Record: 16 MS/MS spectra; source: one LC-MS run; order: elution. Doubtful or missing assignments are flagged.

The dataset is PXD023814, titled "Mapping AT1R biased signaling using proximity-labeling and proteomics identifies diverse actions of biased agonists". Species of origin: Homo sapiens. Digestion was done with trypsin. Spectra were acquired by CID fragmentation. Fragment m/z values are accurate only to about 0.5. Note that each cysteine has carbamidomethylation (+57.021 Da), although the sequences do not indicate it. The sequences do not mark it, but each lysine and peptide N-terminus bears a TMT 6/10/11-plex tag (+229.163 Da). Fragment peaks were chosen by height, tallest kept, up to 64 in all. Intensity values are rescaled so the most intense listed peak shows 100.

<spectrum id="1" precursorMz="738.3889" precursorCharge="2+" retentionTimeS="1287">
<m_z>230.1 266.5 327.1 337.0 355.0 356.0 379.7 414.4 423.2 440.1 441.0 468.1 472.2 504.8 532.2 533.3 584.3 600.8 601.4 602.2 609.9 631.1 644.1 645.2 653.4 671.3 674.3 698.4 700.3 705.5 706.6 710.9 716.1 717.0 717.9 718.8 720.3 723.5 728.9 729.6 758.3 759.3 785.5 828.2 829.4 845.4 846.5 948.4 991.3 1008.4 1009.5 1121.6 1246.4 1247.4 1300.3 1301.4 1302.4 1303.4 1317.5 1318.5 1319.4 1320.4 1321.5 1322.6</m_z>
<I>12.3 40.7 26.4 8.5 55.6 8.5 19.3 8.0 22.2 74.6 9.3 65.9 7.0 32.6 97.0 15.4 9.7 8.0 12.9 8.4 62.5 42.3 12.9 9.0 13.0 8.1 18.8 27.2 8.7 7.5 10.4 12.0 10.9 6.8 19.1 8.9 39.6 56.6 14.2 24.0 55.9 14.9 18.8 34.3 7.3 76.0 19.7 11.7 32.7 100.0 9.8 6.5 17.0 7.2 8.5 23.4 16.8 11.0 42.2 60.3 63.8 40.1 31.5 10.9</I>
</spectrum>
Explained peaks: none made
Proposed peptide: unidentified

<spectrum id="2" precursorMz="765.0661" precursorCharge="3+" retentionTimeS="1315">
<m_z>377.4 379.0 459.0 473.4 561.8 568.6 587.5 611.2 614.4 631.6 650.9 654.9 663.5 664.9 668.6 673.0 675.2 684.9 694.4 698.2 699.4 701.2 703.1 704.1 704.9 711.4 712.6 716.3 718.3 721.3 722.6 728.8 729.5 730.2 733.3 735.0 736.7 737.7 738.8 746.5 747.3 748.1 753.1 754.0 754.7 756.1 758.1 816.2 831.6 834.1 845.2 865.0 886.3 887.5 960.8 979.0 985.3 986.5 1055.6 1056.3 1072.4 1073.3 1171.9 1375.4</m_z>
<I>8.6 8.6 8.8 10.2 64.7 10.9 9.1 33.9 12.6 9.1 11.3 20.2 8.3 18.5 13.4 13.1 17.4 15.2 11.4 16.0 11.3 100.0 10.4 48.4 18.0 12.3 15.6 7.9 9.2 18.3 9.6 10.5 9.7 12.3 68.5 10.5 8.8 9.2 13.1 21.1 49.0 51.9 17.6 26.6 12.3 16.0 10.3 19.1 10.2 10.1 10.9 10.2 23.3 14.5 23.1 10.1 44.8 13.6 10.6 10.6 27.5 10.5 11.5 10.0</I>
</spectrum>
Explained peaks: 816.2: y(7) | 1072.4: y(9) | 654.9: y(11)++ | 704.1: y(12)++ | 886.3: b(6) | 985.3: b(7) | 561.8: b(8)++ | 611.2: b(9)++ | 675.2: b(10)++ | 887.5: b(6) 13C | 986.5: b(7) 13C | 1073.3: y(9) 13C
Proposed peptide: NVENAEVHVQQANQQLSR
Confidence: 0.75
Could also be: nothing close

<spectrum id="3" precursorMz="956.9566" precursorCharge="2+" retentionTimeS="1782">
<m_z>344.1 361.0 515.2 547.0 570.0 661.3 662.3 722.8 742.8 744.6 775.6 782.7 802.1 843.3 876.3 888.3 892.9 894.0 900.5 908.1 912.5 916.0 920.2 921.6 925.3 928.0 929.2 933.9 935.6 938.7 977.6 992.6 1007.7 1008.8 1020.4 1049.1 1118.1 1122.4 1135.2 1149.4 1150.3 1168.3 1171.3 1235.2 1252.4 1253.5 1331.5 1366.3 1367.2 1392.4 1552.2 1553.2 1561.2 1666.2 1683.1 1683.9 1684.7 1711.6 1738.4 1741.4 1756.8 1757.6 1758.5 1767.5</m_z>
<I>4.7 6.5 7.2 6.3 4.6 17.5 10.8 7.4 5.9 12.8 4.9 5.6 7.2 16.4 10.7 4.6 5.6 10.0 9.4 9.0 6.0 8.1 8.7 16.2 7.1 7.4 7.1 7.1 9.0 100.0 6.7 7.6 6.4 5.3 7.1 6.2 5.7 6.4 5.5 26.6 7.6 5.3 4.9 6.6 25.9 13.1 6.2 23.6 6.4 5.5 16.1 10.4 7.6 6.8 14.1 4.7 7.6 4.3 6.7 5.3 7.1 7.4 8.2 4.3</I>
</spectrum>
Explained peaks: 361.0: y(3) | 1252.4: y(10) | 1366.3: y(11) | 661.3: b(4) | 921.6: b(6) | 1020.4: b(7) | 1149.4: b(8) | 344.1: y(3)-NH3 | 876.3: y(7)-NH3 | 1150.3: b(8) 13C | 1253.5: y(10) 13C | 1367.2: y(11) 13C
Proposed peptide: PGYNPYVECQDSVR
Confidence: 0.99
Could also be: nothing close
Explained intensity: 26%
Source protein: Lipolysis-stimulated lipoprotein receptor (LSR, Q86X29)
Location: 158-171
Cleavage: one end was not made by the enzyme
Order not fixed by the main ion series: P1-Y3, P5-Y6, C9-D11, S12-R14

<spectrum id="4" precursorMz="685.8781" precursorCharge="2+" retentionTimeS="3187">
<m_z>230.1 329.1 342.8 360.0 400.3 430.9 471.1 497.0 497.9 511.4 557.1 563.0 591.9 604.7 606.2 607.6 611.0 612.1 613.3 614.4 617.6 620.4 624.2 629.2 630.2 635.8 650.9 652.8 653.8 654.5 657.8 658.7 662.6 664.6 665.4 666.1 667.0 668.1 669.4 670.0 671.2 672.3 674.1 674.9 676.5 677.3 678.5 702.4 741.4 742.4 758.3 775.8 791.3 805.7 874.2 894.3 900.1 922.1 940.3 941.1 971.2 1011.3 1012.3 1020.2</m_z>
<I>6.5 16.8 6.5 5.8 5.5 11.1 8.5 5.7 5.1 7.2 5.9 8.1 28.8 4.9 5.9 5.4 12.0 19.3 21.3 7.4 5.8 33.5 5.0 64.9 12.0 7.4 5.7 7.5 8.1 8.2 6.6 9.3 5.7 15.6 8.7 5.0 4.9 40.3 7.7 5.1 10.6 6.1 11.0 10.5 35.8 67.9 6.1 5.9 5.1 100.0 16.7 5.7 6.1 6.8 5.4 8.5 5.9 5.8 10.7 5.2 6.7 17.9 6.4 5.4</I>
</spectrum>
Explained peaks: 360.0: y(4) | 430.9: y(5) | 629.2: y(7) | 758.3: y(8) | 971.2: y(11) | 400.3: b(2) | 471.1: b(3) | 613.3: b(5) | 742.4: b(6) | 940.3: b(8) | 1011.3: b(9) | 612.1: y(7)-NH3 | 676.5: p-H2O++ | 614.4: b(5) 13C | 630.2: y(7) 13C | 1012.3: b(9) 13C
Proposed peptide: GLAAAEPTANGGL
Confidence: 0.99
Could also be: nothing close
Explained intensity: 42%
Source protein: Neutral amino acid transporter B(0) (SLC1A5, Q15758)
Location: 11-23
Cleavage: one end was not made by the enzyme
Order not fixed by the main ion series: G1-L2, P7-T8, N10-L13

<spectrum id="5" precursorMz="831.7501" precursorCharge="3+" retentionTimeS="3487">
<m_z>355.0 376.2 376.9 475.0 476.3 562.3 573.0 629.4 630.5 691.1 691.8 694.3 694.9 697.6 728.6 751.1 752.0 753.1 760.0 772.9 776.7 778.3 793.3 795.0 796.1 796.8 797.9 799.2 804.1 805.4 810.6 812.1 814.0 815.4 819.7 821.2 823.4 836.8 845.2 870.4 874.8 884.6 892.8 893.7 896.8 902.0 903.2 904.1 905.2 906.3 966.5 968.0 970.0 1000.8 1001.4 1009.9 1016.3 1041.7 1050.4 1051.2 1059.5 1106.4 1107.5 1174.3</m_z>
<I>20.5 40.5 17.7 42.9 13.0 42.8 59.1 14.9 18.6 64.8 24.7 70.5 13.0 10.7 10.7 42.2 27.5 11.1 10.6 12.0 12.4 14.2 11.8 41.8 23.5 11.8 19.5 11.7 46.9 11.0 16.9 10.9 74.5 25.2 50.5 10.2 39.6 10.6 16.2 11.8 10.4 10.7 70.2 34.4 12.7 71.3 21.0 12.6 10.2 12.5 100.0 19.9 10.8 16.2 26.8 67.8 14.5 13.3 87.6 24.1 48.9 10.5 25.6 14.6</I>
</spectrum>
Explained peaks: 376.2: y(1) | 475.0: y(2) | 562.3: y(3) | 691.1: y(4) | 804.1: y(5) | 1106.4: y(8) | 1016.3: b(6) | 573.0: b(7)++ | 694.3: b(9)++ | 751.1: b(10)++ | 795.0: b(11)++ | 845.2: b(12)++ | 902.0: b(13)++ | 966.5: b(14)++ | 1009.9: b(15)++ | 1059.5: b(16)++
Proposed peptide: SCHECLELENSTIESVK
Confidence: 0.99
Could also be: nothing close
Explained intensity: 44%
Source protein: Biotin--protein ligase (HLCS, P50747)
Location: 105-121
Cleavage: one end was not made by the enzyme
Order not fixed by the main ion series: S1-L6, L8-E9

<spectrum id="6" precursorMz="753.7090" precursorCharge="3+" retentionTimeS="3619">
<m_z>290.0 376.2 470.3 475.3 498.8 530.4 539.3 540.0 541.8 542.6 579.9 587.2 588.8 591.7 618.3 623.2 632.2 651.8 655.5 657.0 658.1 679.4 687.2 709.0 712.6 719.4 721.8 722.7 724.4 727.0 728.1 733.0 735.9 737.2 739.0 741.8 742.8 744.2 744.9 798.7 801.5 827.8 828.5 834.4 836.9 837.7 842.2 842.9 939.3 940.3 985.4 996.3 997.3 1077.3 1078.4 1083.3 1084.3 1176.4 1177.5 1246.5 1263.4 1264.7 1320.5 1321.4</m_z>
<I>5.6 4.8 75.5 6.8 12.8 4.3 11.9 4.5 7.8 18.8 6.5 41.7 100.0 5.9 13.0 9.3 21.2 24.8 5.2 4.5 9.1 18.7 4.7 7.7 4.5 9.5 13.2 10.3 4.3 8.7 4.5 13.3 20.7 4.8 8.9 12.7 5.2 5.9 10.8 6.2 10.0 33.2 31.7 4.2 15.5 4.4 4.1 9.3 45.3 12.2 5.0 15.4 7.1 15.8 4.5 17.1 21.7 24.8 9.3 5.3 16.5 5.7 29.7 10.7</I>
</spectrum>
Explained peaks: 290.0: y(2) | 587.2: y(5) | 658.1: y(6) | 842.2: y(8) | 939.3: y(9) | 470.3: y(9)++ | 996.3: y(10) | 498.8: y(10)++ | 1083.3: y(11) | 542.6: y(11)++ | 591.7: y(12)++ | 618.3: b(4) | 719.4: b(5) | 834.4: b(6) | 1077.3: b(8) | 539.3: b(8)++ | 1176.4: b(9) | 588.8: b(9)++ | 1263.4: b(10) | 632.2: b(10)++ | 1320.5: b(11) | 801.5: b(14)++ | 836.9: b(15)++ | 985.4: b(18)++ | 1246.5: b(10)-NH3 | 623.2: b(10)-H2O++ | 651.8: b(11)-H2O++ | 827.8: b(15)-H2O++ | 940.3: y(9) 13C | 997.3: y(10) 13C | 1078.4: b(8) 13C | 1177.5: b(9) 13C | 1321.4: b(11) 13C
Proposed peptide: AFGLTDDQVSGPPSAPAEDR
Confidence: 0.99
Could also be: nothing close
Explained intensity: 70%
Source protein: Protein TFG (TFG, Q92734)
Location: 184-203
Cleavage: one end was not made by the enzyme
Order not fixed by the main ion series: A1-L4, D7-Q8, P13-S14, P16-E18, D19-R20

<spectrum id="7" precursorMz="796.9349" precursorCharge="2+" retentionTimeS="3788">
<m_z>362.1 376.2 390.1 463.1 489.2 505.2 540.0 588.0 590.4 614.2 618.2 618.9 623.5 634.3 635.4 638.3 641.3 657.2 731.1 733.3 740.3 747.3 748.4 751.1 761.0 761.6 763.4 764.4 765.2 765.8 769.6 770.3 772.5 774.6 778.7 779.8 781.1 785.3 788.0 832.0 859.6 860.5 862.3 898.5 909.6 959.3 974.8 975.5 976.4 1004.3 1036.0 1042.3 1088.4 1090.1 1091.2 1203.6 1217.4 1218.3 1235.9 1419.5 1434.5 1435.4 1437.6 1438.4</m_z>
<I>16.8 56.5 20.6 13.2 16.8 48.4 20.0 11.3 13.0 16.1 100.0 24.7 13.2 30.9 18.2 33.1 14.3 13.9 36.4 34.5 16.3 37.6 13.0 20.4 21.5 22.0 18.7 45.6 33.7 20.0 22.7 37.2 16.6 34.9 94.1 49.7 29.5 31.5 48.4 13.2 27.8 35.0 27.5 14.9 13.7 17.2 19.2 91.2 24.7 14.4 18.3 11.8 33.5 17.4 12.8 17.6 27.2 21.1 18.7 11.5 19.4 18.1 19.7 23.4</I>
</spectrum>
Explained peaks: 376.2: y(1) | 505.2: y(2) | 634.3: y(3) | 733.3: y(4) | 862.3: y(5) | 975.5: y(6) | 1203.6: y(8) | 390.1: b(1) | 618.2: b(3) | 731.1: b(4) | 860.5: b(5) | 959.3: b(6) | 1088.4: b(7) | 1217.4: b(8) | 362.1: a(1) | 590.4: a(3) | 788.0: p-H2O++ | 976.4: y(6) 13C | 1218.3: b(8) 13C
Proposed peptide: CIDLEVEEK
Confidence: 0.99
Could also be: nothing close
Explained intensity: 40%
Source protein: Hsp90 co-chaperone Cdc37 (CDC37, Q16543)
Location: 194-202
Cleavage: one end was not made by the enzyme
Order not fixed by the main ion series: I2-D3

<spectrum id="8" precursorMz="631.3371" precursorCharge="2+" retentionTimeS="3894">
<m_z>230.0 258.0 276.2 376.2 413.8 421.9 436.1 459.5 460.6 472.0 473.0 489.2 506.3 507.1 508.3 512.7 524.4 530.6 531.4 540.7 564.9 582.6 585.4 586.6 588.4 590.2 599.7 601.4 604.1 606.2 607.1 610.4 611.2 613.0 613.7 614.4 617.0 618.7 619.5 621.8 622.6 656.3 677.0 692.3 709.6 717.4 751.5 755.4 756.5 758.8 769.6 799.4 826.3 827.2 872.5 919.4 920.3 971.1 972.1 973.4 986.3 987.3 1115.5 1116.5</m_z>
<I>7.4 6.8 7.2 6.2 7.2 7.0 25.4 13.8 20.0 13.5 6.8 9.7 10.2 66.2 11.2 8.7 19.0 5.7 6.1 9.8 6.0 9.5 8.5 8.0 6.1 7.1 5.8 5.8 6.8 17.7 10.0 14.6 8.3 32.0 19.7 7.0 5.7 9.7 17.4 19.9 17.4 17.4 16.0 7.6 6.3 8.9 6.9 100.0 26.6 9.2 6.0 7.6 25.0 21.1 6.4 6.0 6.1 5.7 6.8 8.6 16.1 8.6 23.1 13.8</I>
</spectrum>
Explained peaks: 276.2: y(2) | 436.1: y(3) | 507.1: y(4) | 606.2: y(5) | 677.0: y(6) | 472.0: b(2) | 585.4: b(3) | 656.3: b(4) | 755.4: b(5) | 826.3: b(6) | 986.3: b(7) | 1115.5: b(8) | 258.0: y(2)-H2O | 756.5: b(5) 13C | 987.3: b(7) 13C | 1116.5: b(8) 13C
Proposed peptide: ELLAVACEQ
Confidence: 0.99
Could also be: nothing close
Explained intensity: 45%
Source protein: Flotillin-2 (FLOT2, Q14254)
Location: 82-90
Cleavage: one end was not made by the enzyme
Order not fixed by the main ion series: E1-L2

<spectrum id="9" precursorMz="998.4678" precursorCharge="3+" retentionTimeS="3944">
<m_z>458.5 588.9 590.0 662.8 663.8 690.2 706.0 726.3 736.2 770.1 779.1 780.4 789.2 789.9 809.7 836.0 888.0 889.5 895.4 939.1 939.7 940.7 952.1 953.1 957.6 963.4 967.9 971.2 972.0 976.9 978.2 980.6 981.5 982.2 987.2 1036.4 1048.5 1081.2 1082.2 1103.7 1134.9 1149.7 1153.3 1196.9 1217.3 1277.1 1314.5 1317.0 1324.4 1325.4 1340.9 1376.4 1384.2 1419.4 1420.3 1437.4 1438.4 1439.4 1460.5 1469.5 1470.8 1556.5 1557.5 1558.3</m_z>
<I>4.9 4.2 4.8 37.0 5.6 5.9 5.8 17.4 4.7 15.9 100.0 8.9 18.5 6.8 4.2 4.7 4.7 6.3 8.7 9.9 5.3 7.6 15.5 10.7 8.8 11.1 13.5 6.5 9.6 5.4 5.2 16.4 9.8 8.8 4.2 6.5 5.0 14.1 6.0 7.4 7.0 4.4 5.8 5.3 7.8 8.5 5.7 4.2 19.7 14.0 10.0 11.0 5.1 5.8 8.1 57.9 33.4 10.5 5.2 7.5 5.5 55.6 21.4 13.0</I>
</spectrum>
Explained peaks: 588.9: y(5) | 726.3: y(6) | 1217.3: y(10) | 1556.5: y(14) | 779.1: y(14)++ | 836.0: y(22)+++ | 690.2: b(5) | 789.2: b(6) | 952.1: b(7) | 1081.2: b(8) | 1324.4: b(10) | 662.8: b(10)++ | 1437.4: b(11) | 1340.9: b(22)++ | 1376.4: b(23)++ | 963.4: b(24)+++ | 1419.4: b(11)-H2O | 1420.3: b(11)-NH3 | 770.1: y(14)-NH3++ or y(14)-H2O++ | 1082.2: b(8) 13C | 1325.4: b(10) 13C | 1438.4: b(11) 13C | 1557.5: y(14) 13C
Proposed peptide: SGNSDVYENEIPGGQYTNLHFQAHS
Confidence: 0.99
Could also be: nothing close
Explained intensity: 63%
Source protein: Pyruvate carboxylase, mitochondrial (PC, P11498)
Location: 856-880
Cleavage: one end was not made by the enzyme
Order not fixed by the main ion series: S1-N3, S4-D5, N9-E10, P12-Q15, Y16-L19, F21-Q22

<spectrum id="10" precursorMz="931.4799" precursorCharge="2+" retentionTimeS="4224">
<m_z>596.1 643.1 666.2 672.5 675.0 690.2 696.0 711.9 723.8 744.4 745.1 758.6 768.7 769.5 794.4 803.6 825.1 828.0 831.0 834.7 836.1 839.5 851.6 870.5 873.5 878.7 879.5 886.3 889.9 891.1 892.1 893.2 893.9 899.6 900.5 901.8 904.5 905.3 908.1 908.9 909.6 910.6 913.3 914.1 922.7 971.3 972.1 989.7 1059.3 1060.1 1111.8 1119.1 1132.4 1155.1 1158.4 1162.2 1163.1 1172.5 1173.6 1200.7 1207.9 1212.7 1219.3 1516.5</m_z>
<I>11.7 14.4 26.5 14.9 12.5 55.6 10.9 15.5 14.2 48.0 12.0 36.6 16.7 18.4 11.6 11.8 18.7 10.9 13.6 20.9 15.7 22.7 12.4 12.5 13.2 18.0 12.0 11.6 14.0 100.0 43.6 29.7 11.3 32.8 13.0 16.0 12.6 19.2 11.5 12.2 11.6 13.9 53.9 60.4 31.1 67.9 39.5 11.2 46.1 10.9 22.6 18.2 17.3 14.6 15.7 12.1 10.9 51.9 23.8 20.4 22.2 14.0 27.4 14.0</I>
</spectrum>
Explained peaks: 690.2: y(7) | 971.3: y(10) | 1219.3: y(12) | 643.1: b(4) | 744.4: b(5) | 891.1: b(6) | 1059.3: b(8) | 1172.5: b(9) | 873.5: b(6)-H2O | 922.7: p-H2O++ | 892.1: b(6) 13C | 972.1: y(10) 13C | 1060.1: b(8) 13C | 1173.6: b(9) 13C
Proposed peptide: EQGVTFPAIGSQAAEQ
Confidence: 0.40
Could also be: nothing close

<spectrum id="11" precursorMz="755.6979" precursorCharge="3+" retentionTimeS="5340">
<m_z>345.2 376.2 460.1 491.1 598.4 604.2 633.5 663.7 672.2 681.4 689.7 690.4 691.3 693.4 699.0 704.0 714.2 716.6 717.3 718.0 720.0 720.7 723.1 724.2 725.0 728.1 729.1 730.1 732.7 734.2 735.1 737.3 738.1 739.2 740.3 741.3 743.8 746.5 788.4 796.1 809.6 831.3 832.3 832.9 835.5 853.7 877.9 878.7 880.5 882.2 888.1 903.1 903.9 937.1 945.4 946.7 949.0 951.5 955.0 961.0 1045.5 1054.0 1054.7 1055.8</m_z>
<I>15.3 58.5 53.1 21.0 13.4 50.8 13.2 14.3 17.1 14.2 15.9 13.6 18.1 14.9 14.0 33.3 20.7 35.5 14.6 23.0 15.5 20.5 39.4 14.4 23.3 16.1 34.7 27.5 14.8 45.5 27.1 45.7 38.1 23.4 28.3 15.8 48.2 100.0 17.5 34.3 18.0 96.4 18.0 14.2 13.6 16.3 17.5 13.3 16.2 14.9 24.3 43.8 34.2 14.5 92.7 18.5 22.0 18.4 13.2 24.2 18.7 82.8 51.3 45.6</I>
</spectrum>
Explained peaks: none made
Proposed peptide: no reliable match

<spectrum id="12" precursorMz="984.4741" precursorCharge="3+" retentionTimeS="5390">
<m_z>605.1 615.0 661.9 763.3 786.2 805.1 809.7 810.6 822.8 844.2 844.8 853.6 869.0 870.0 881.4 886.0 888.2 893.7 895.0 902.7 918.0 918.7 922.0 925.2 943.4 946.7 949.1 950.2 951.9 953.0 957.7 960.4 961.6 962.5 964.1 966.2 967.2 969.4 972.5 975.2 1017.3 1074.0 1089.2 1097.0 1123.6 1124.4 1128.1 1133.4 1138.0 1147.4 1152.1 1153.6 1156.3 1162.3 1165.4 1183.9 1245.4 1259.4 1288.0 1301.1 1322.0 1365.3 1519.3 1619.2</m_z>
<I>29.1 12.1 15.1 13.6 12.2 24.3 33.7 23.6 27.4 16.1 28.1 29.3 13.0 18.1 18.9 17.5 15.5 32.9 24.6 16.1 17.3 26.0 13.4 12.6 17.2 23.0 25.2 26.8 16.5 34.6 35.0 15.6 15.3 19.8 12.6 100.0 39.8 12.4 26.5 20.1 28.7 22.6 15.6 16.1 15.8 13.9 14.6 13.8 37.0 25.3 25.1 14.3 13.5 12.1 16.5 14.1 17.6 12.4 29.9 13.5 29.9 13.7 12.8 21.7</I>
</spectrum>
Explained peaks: 605.1: y(3) | 805.1: y(5) | 1245.4: y(9) | 1156.3: b(8) | 1519.3: b(11) | 809.7: b(12)++ | 902.7: b(14)++ | 1138.0: b(18)++ | 1288.0: b(21)++ | 893.7: b(14)-H2O++ | 943.4: b(15)-H2O++
Proposed peptide: DQM[Oxidation]YSDGNFTDVSVVEIEANDK selected as M+1
Confidence: 0.70
Could also be: nothing close

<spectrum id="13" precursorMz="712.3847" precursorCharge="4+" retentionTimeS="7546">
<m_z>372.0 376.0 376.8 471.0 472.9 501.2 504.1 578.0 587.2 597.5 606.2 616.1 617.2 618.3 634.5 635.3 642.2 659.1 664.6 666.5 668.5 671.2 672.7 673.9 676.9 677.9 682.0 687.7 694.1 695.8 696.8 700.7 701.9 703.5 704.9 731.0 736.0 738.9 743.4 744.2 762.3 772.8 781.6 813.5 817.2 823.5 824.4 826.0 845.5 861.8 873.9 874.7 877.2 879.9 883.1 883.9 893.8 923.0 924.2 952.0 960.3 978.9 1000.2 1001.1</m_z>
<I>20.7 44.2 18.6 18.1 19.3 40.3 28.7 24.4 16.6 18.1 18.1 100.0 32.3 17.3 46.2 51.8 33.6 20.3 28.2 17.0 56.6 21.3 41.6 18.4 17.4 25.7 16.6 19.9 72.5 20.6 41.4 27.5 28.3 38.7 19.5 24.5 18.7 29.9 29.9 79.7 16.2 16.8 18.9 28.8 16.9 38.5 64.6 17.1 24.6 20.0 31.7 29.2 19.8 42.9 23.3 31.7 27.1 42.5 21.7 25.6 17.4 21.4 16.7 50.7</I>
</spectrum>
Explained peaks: 376.0: y(1) | 504.1: y(2) | 845.5: y(5) | 731.0: y(10)++ | 823.5: y(12)++ | 879.9: y(13)++ | 642.2: b(4) | 743.4: b(5) | 694.1: b(11)++ | 883.9: b(14)++ | 952.0: b(15)++ | 1001.1: b(16)++
Proposed peptide: EAIVTSEELGQDLEHVEVLQK and a sodium ion in place of a proton (+21.982 Da), position not fixed by the fragments
Confidence: 0.90
Could also be: nothing close
Source protein: Spectrin alpha chain, non-erythrocytic 1 (SPTAN1, Q13813)
Location: 169-189

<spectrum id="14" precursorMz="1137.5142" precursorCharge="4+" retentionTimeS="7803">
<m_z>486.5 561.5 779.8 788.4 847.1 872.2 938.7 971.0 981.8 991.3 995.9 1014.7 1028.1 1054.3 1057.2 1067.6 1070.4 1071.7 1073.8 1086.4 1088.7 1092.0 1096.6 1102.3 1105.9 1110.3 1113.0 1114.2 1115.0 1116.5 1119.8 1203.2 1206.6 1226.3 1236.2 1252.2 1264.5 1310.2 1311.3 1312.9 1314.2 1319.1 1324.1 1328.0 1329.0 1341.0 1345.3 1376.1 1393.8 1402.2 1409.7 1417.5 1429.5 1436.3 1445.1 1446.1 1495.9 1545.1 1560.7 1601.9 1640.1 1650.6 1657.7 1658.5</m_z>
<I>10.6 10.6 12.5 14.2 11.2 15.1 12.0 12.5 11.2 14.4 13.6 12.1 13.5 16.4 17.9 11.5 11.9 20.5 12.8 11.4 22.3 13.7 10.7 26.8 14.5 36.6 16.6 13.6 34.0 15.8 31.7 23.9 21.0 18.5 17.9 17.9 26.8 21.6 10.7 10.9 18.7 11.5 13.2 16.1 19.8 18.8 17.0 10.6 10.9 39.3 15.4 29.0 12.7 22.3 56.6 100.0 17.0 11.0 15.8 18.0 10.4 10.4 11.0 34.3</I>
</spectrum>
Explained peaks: 1057.2: y(8) | 1206.6: y(21)++ | 1328.0: y(23)++ | 1445.1: y(25)++ | 1070.4: b(8) | 1314.2: b(10) | 1429.5: b(11) | 1657.7: b(13) | 1545.1: b(26)++ | 1601.9: b(27)++
Proposed peptide: AVYDYSAADEDEVSFQDGDTIVNVQQIDDGWM[Oxidation]YGTVER selected as M+1
Confidence: 0.75
Could also be: nothing close

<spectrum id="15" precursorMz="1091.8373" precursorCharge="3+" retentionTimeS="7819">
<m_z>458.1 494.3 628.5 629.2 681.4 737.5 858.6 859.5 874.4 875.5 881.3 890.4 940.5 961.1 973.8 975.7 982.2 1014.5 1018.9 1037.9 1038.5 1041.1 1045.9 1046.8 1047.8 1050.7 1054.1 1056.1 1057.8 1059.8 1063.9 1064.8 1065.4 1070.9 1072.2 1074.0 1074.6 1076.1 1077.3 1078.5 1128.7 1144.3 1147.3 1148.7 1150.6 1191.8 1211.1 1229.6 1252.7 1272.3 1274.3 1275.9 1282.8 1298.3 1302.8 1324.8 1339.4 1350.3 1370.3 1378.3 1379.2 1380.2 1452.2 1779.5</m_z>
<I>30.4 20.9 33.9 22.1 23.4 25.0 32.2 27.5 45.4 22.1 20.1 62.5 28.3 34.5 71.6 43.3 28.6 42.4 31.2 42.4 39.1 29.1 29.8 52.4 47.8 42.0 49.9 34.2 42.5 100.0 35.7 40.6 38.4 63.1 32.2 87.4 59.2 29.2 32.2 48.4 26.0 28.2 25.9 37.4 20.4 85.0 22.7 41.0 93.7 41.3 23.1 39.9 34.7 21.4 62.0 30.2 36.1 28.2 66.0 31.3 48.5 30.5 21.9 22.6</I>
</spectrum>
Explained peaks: 858.6: y(7) | 1041.1: y(18)++ | 458.1: b(2) | 874.4: b(6) | 1191.8: b(9) | 890.4: b(14)++ | 975.7: b(16)++ | 1018.9: b(17)++ | 1147.3: y(20)-H2O++ | 875.5: b(6) 13C
Proposed peptide: DISETVSETWSTDVLGSDFDPNIDEDR selected as M+2
Confidence: 0.75
Could also be: DISETVSETWSTDVLGSDFDPN[Deamidated]IDEDR selected as M+1 - 0.10
The 1 Da shift has two readings: isotope or deamidation.
Source protein: GTPase-activating protein and VPS9 domain-containing protein 1 (GAPVD1, Q14C86)
Location: 646-672

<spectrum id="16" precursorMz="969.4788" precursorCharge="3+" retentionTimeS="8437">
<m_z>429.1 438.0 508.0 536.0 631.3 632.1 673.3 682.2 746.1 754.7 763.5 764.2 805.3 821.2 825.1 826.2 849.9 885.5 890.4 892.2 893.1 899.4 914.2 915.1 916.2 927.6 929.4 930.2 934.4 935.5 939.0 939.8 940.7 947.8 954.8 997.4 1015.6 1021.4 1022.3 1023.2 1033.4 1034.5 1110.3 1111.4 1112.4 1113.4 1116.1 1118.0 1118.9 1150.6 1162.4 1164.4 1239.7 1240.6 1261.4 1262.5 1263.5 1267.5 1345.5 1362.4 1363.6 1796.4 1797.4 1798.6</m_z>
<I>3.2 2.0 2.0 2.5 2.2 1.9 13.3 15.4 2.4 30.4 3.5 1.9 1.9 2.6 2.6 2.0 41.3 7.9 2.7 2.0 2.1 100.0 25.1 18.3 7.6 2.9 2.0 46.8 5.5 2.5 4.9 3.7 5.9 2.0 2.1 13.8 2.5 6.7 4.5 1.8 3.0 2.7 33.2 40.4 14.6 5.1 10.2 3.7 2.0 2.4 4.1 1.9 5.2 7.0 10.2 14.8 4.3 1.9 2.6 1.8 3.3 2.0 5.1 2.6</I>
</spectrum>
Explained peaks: 429.1: y(4) | 673.3: y(6) | 914.2: y(9) | 1110.3: y(11) | 934.4: b(6) | 1033.4: b(7) | 1162.4: b(8) | 1261.4: b(9) | 849.9: b(13)++ | 899.4: b(14)++ | 997.4: b(16)++ | 682.2: y(14)-H2O++ or b(10)++ | 915.1: y(9) 13C | 935.5: b(6) 13C
Proposed peptide: EEGPYEVEVTYDGVPVPGSPFPLEA
Confidence: 0.90
Could also be: nothing close
Explained intensity: 49%
Source protein: Filamin-A (FLNA, P21333)
Location: 1037-1061
Cleavage: one end was not made by the enzyme
Order not fixed by the main ion series: E1-E6, T10-G13, P15-V16, P17-S19, P20-F21, P22-A25